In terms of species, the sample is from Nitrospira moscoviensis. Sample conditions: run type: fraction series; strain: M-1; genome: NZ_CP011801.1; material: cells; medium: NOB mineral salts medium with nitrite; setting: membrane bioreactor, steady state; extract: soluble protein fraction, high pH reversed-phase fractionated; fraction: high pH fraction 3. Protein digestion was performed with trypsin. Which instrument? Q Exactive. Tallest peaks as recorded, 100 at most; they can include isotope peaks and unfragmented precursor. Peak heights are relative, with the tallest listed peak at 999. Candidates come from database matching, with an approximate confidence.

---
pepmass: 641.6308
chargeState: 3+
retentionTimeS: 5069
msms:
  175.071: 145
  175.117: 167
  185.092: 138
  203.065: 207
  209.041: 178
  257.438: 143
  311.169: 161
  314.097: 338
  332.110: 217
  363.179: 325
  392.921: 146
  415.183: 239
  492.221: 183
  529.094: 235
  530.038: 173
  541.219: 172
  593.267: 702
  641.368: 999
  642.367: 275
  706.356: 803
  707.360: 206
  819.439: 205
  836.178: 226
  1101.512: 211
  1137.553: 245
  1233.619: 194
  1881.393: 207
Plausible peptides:
#1 DSEAGVMPSETLLTEMGR	very strong, 99%
Modifications: none
Elemental formula: C78H131N21O31S2
Matched intensity: 57%
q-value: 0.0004
Protein: YCII-related domain-containing protein (NITMOv2_0432, A0A0K2G7D6)
Protein positions: 12-29
Protein's organism: Nitrospira moscoviensis
Observed mass: 1921.871 Da
Residues whose order the peaks leave open: D1-S2, A4-M7, P8-T11, M16-G17
Assigned peaks: 175.07 = a2, 175.12 = y1, 185.09 = int PS, 203.07 = b2, 314.10 = b3-H2O, 332.11 = b3, 363.18 = y3, 415.18 = int PSET, 492.22 = y4, 541.22 = b6-H2O, 593.27 = y5, 706.36 = y6, 707.36 = y6 isotope, 819.44 = y7, 1233.62 = y11